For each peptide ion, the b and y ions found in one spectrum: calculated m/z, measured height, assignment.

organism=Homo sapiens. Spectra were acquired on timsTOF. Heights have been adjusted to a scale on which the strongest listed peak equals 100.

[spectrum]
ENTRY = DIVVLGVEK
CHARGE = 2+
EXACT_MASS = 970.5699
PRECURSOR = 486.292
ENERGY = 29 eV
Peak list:
276.155: 27% [y_2],
328.187: 64% [b_3],
427.255: 30% [b_4],
432.245: 65% [y_4],
545.329: 78% [y_5],
644.398: 100% [y_6],
743.466: 61% [y_7]

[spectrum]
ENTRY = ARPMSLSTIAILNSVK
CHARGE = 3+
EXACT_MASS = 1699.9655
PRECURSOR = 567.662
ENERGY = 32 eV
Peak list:
333.213: 80% [y_3],
372.197: 91% [b_7++],
447.256: 65% [y_4],
456.239: 50% [b_4],
479.263: 65% [b_9++],
543.271: 74% [b_5],
560.340: 100% [y_5],
656.355: 84% [b_6],
673.424: 40% [y_6],
743.387: 22% [b_7],
744.461: 91% [y_7],
844.435: 30% [b_8],
857.545: 73% [y_8],
957.519: 34% [b_9],
958.593: 12% [y_9],
1028.556: 77% [b_10],
1045.625: 9% [y_10]

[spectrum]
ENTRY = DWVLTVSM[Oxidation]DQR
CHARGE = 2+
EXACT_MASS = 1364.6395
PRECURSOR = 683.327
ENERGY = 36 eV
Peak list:
303.178: 76% [y_2],
401.182: 49% [b_3],
418.204: 79% [y_3],
615.314: 100% [b_5],
751.340: 94% [y_6],
852.388: 43% [y_7],
948.450: 43% [b_8],
965.472: 13% [y_8],
1063.476: 61% [b_9],
1064.541: 61% [y_9]

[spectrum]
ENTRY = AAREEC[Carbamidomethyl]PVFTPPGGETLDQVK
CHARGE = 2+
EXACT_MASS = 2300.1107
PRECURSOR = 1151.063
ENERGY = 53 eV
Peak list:
374.240: 100% [y_3],
703.398: 94% [y_6],
717.298: 79% [b_6],
913.420: 41% [b_8],
1060.488: 46% [b_9],
1140.589: 47% [y_11],
1161.536: 85% [b_10]

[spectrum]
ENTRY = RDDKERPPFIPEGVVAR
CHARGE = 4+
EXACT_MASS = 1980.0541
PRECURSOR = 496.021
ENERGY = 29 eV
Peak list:
345.224: 48% [y_3],
364.208: 80% [y_7++],
387.162: 39% [b_3],
400.704: 52% [b_6++],
449.230: 60% [b_7++],
497.757: 100% [b_8++],
501.314: 27% [y_5],
571.291: 80% [b_9++],
627.833: 51% [b_10++],
630.357: 6% [y_6],
644.300: 8% [b_5],
727.410: 85% [y_7],
769.392: 92% [b_13++],
800.401: 44% [b_6],
987.562: 21% [y_9],
1084.615: 21% [y_10]

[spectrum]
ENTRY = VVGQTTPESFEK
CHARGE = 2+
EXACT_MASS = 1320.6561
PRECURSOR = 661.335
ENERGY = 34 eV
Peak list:
199.144: 24% [b_2],
384.224: 26% [b_4],
423.224: 37% [y_3],
485.272: 24% [b_5],
510.256: 37% [y_4],
586.320: 14% [b_6],
639.298: 9% [y_5],
736.351: 100% [y_6],
837.399: 26% [y_7],
938.447: 36% [y_8],
1066.505: 12% [y_9],
1123.527: 50% [y_10],
1175.558: 11% [b_11]

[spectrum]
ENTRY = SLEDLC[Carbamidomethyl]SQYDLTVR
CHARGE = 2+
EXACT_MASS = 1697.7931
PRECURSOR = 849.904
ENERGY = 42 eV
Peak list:
201.123: 67% [b_2],
330.166: 39% [b_3],
375.235: 61% [y_3],
445.193: 86% [b_4],
488.319: 19% [y_4],
558.277: 77% [b_5],
603.346: 95% [y_5],
718.308: 100% [b_6],
766.409: 42% [y_6],
894.468: 10% [y_7],
981.500: 83% [y_8],
1141.531: 69% [y_9],
1254.615: 54% [y_10],
1369.642: 21% [y_11]

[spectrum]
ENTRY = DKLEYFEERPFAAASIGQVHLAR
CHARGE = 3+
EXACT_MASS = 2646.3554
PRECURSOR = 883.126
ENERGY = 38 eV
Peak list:
244.129: 58% [b_2],
357.213: 35% [b_3],
359.240: 42% [y_3],
486.256: 73% [b_4],
496.299: 73% [y_4],
595.367: 71% [y_5],
597.341: 85% [y_12++],
605.791: 55% [b_9++],
649.319: 50% [b_5],
719.402: 100% [y_14++],
723.426: 91% [y_6],
780.448: 34% [y_7],
796.388: 71% [b_6],
798.888: 65% [b_13++],
834.407: 90% [b_14++],
861.974: 65% [y_16++],
877.923: 45% [b_15++],
893.532: 12% [y_8],
926.495: 53% [y_17++],
980.564: 53% [y_9],
1000.029: 58% [y_18++],
1051.601: 30% [y_10],
1076.539: 75% [b_19++],
1081.561: 72% [y_19++],
1146.082: 44% [y_20++],
1202.624: 82% [y_21++],
1210.574: 45% [b_9]

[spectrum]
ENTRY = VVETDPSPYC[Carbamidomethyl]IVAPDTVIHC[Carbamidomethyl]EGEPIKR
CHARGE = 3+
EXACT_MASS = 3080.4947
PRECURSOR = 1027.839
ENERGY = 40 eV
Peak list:
429.234: 54% [b_4],
513.351: 23% [y_4],
544.261: 29% [b_5],
563.277: 42% [y_9++],
641.314: 74% [b_6],
699.415: 13% [y_6],
728.346: 54% [b_7],
825.917: 100% [y_14++],
1047.527: 88% [y_18++],
1129.059: 46% [y_19++],
1177.585: 51% [y_20++],
1221.101: 49% [y_21++],
1269.628: 26% [y_22++],
1327.141: 18% [y_23++]